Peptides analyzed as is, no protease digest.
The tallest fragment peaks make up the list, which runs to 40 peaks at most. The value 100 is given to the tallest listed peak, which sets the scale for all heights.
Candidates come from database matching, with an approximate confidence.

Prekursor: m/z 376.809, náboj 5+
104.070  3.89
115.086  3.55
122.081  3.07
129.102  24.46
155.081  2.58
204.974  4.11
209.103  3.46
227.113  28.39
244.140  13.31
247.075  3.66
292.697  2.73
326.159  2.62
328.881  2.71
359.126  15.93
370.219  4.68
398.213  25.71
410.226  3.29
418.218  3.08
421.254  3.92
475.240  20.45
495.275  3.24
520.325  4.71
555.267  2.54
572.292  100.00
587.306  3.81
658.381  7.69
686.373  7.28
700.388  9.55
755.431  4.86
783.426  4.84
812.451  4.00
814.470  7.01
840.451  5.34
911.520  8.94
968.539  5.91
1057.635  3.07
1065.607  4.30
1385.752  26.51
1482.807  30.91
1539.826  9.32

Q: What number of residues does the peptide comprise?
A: It contains 16 residues.

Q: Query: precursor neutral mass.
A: Multiplying (m/z − 1.00728) by 5 gives a neutral mass of 1879.009 Da.

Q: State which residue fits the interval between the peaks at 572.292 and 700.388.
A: The residue matching the gap of 128.096 is lysine (K), residue mass 128.095.

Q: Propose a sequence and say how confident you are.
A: SRPGPWRPFVKPGGWR
Probability correct: 99%

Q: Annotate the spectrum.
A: int(PG) (155.081) | b2-NH3 (227.113) | b2 (244.140) | a4 (370.219) | b4 (398.213) | y3 (418.218) | y4 (475.240) | y5-NH3 (555.267) | y5 (572.292) | int(WRPF) (587.306) | y6 (700.388) | int(PWRPFV) (783.426) | y11 (1385.752) | y12 (1482.807) | y13 (1539.826)

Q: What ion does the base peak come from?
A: The ion at m/z 572.292 is y5, corresponding to the last 5 residues (PGGWR), charge 1+.

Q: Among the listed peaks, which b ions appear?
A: b2 and b4.